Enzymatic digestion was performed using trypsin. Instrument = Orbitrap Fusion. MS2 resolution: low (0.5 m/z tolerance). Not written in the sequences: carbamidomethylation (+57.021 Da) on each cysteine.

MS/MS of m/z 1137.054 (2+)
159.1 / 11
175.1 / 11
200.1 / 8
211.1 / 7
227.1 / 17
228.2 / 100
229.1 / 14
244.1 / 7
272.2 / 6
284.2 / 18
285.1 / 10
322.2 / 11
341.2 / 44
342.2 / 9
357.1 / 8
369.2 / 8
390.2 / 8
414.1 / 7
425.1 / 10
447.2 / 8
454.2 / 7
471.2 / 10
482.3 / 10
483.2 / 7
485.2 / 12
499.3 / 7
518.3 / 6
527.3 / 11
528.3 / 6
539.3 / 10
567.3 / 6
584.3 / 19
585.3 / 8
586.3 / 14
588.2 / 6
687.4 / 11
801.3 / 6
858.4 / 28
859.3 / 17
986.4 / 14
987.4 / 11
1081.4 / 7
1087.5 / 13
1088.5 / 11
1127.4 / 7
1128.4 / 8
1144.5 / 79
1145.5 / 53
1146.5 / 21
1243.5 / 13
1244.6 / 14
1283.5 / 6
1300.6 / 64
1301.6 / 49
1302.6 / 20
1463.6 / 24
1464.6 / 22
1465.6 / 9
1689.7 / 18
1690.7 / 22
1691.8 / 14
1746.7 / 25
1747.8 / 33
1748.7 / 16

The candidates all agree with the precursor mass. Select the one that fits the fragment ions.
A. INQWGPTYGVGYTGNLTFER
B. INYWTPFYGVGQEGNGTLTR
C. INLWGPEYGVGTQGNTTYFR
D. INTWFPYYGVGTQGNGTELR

C.

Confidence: 0.99
Peak identities:
m/z 159.1: imm(W)
m/z 175.1: y1
m/z 200.1: a2
m/z 211.1: b2-NH3
m/z 228.2: b2
m/z 322.2: y2
m/z 341.2: b3
m/z 485.2: y3
m/z 499.3: a4
m/z 527.3: b4
m/z 567.3: b5-NH3
m/z 584.3: b5
m/z 585.3: b5 isotope
m/z 586.3: y4
m/z 687.4: y5
m/z 801.3: y6
m/z 858.4: y7
m/z 859.3: y7 isotope
m/z 986.4: y8
m/z 987.4: y8 isotope
m/z 1087.5: y9
m/z 1088.5: y9 isotope
m/z 1127.4: y10-NH3
m/z 1144.5: y10
m/z 1145.5: y10 isotope
m/z 1243.5: y11
m/z 1283.5: y12-NH3
m/z 1300.6: y12
m/z 1301.6: y12 isotope
m/z 1463.6: y13
m/z 1464.6: y13 isotope
m/z 1689.7: y15
m/z 1690.7: y15 isotope
m/z 1746.7: y16
m/z 1747.8: y16 isotope